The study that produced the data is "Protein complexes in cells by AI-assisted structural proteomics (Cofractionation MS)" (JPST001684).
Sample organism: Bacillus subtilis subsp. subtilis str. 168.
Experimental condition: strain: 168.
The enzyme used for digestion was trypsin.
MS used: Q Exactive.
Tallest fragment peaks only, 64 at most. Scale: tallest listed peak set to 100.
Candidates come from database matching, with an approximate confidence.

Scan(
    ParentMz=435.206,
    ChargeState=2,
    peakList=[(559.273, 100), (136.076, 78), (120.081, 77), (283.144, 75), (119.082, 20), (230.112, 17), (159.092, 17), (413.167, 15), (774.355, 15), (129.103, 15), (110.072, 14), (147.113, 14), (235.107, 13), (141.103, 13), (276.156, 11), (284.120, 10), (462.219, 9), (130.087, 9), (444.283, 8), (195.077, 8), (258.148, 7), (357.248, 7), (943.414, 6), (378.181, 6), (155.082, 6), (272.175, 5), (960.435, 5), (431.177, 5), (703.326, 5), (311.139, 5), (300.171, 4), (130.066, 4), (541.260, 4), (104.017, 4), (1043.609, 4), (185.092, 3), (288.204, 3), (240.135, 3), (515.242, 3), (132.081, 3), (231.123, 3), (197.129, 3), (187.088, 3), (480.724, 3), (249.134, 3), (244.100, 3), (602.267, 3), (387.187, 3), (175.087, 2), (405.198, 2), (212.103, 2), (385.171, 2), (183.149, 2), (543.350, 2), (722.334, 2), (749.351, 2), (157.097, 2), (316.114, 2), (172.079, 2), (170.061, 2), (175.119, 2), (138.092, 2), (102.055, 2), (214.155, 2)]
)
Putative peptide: FYPGEEK 0.99
Modified residues: none; Cleavages seen: 6 of 6; Protein: Phosphoglycerate kinase (pgk, P40924); Residues: 119-125; Precursor neutral mass: 868.397 Da
Labelled peaks: 559.273 (y(5)), 136.076 (imm Y), 120.081 (imm F), 283.144 (a(2)), 413.167 (internal-PGEE), 129.103 (y(1)-H2O), 147.113 (y(1)), 276.156 (y(2)), 462.219 (y(4)), 130.087 (y(1)-NH3), 258.148 (y(2)-H2O), 155.082 (internal-PG), 311.139 (b(2)), 541.260 (y(5)-H2O), 387.187 (y(3)-H2O), 405.198 (y(3)), 722.334 (y(6)), 316.114 (internal-GEE), 102.055 (imm E)